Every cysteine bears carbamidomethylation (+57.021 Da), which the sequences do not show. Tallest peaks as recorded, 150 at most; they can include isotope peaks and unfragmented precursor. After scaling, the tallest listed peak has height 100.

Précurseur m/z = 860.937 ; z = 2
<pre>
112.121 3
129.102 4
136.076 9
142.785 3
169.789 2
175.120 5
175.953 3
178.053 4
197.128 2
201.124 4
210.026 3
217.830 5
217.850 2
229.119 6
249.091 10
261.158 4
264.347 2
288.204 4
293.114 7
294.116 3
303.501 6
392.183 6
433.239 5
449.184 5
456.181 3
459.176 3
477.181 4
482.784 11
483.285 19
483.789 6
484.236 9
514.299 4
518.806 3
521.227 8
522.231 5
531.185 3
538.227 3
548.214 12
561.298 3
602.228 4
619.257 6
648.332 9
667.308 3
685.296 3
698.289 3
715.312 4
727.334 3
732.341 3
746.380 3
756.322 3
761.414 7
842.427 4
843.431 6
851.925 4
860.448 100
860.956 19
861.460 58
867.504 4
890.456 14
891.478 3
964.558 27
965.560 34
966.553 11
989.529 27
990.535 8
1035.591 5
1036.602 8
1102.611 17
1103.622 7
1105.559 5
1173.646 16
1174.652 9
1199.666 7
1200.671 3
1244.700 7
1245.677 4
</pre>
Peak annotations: 261.158 [y(2)+ +NK]; 433.239 [y(4)+ +TA]; 561.298 [y(5)+ +Q]; 648.332 [y(6)+ +S]; 761.414 [y(7)+ +L]; 890.456 [y(8)+ +E]; 989.529 [y(9)+ +V]; 1102.611 [y(10)+ +I]; 1173.646 [y(11)+ +A]; 1244.700 [y(12)+ +A]; 249.091 [b(2)+ +M[+15.9949]T]; 477.181 [b(4)+ +NN]; 548.214 [b(5)+ +A]; 619.257 [b(6)+ +A]; 732.341 [b(7)+ +I]; 129.102 [y(1)-H2O+]; 531.185 [b(5)-NH3+]; 602.228 [b(6)-NH3+]; 715.312 [b(7)-NH3+]; 449.184 [a(4)+]; 851.925 [p-H2O++]; 990.535 [y(9)+ isotope]; 1103.622 [y(10)+ isotope]; 1174.652 [y(11)+ isotope]
Possible peptides: {"M[+15.9949]TNNAAIVELSQTANK": 0.99}
Modifications: oxidation on M1 | Elemental formula: C70H121N21O27S | Intensity explained: 29% | Order not fixed by the main ion series: M1-T2, T13-A14, N15-K16
Probable second peptide in the scan: DIYEYAPPAGKPELR/2 at m/z 859.94, with 175.120 [y(1)+]; 229.119 [b(2)+]; 288.204 [y(2)+]; 392.183 [b(3)+]; 514.299 [y(4)+]; 521.227 [b(4)+]; 867.504 [y(8)+]; 964.558 [y(9)+]; 1035.591 [y(10)+]

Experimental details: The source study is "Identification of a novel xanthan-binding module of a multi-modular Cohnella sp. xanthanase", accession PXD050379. Derived from Cohnella sp. The sample: strain: 56 VKM B-36720; genome: JAZDQE000000000; material: culture supernatant (secretome); extract: in-gel tryptic digest. The digestion used trypsin. Spectra were recorded on Q Exactive HF using HCD fragmentation.